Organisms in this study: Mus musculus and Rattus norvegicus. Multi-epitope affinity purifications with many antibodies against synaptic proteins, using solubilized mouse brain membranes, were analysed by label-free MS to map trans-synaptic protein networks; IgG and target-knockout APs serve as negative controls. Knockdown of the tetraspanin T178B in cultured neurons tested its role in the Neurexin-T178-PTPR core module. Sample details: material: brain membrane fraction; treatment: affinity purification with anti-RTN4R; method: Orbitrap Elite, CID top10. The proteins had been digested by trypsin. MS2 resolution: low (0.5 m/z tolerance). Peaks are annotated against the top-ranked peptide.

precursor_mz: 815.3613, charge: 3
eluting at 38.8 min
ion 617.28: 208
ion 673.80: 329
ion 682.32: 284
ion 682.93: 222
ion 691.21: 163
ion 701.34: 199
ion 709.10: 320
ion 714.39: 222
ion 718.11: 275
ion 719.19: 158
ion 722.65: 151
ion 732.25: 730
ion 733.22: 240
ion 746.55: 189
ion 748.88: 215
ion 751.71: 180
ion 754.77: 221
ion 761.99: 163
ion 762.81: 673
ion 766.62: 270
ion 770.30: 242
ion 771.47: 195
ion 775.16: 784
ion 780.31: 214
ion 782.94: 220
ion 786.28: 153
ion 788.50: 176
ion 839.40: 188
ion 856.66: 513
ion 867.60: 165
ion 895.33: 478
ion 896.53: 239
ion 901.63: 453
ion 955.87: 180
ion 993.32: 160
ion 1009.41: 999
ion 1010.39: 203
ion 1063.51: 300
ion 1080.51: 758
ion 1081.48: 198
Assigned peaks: none
Likeliest peptide: not identified